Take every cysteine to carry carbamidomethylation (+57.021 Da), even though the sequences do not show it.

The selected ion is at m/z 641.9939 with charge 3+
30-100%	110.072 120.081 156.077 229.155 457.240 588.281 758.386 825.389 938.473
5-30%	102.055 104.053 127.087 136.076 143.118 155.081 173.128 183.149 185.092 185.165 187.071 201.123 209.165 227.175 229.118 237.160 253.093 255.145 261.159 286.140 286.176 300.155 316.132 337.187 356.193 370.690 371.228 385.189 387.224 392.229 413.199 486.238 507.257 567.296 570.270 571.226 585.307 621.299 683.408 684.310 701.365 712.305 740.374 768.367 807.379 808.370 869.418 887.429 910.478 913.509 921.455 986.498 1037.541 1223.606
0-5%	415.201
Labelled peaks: 156.077 is y1 +H, 255.145 is y2 +V, 356.193 is y3 +T, 457.240 is y4 +T, 588.281 is y5 +M, 701.365 is y6 +L, 758.386 is y7 +G, 887.429 is y8 +E, 986.498 is y9 +V, 392.229 is b3 +[+42.0106]-VIH, 507.257 is b4 +D, 621.299 is b5 +N, 768.367 is b6 +F, 825.389 is b7 +G, 413.199 is b7^2, 938.473 is b8 +I, 1037.541 is b9 +V, 1223.606 is b11 +EG, 570.270 is y5-H2O, 740.374 is y7-H2O, 370.690 is y7-H2O^2, 869.418 is y8-H2O, 237.160 is b2-H2O, 807.379 is b7-H2O, 921.455 is b8-NH3, 227.175 is a2, 910.478 is a8, 173.128 is int(TV-CO), 187.071 is int(EG), 201.123 is int(TV), 229.118 is int(VE), 253.093 is int(HD), 286.140 is int(VEG), 300.155 is int(EGL), 102.055 is imm(E), 104.053 is imm(M), 110.072 is imm(H), 120.081 is imm(F)
Rank 1: [+42.0106]-VIHDNFGIVEGLMTTVH
Certainty: high
Competing matches: -
Calculated mass: 1922.9560 Da; Error: +2.0 ppm; Cleavages seen: 14 of 16; Protein match: Glyceraldehyde-3-phosphate dehydrogenase (GAPDH, P04406); Taxon: Homo sapiens; Order taken from the database: V1-H3

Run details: The specimen is from Homo sapiens. Recorded for this sample: strain: SH-SY5Y; material: cells; genotype: tetracycline-inducible TrkA expression, induced; treatment: NGF, unstimulated control (SILAC mix); method: Q Exactive, triple SILAC labelling; extract: whole proteome, fractionated; silac time points: 0, 24, 48 h; fraction: F8. Fragmentation was done with HCD.